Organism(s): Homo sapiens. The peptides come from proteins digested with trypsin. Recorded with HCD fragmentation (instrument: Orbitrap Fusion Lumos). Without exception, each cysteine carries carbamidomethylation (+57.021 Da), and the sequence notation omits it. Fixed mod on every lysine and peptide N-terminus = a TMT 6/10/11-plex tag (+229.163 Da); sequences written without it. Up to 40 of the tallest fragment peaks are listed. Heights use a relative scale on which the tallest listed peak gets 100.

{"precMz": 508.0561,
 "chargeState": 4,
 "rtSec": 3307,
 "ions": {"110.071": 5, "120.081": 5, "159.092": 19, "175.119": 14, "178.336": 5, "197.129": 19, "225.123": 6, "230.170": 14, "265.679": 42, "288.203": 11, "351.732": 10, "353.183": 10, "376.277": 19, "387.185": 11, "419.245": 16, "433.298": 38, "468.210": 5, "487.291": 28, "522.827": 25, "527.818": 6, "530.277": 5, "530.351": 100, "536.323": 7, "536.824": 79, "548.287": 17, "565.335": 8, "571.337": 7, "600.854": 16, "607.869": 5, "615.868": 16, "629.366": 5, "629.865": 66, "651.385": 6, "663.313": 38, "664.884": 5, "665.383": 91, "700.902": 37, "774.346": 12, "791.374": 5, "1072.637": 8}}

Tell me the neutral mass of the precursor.
Subtract 1.00728 from the m/z and multiply the result by 4: 2028.195 Da.

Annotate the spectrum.
y1 +K 376.28; y2 +G 433.30; y3 +P 530.35; y3 2+ 265.68; b2 2+ +KD 351.73; b5 2+ +SPS 487.29; b6 +V 1072.64; b6 2+ 536.82; b7 2+ +W 629.87; b8 2+ +A 665.38; b9 2+ +A 700.90; b6-H2O 2+ 527.82; internal VP 197.13; Imm-W 159.09; cleaved tag 230.17

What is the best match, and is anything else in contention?
KDSPSVWAAVPGK
Conf.: firm
Other contenders: none close

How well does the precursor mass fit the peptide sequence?
The theoretical value, m/z 508.0567, yields a relative error of -1.2 ppm.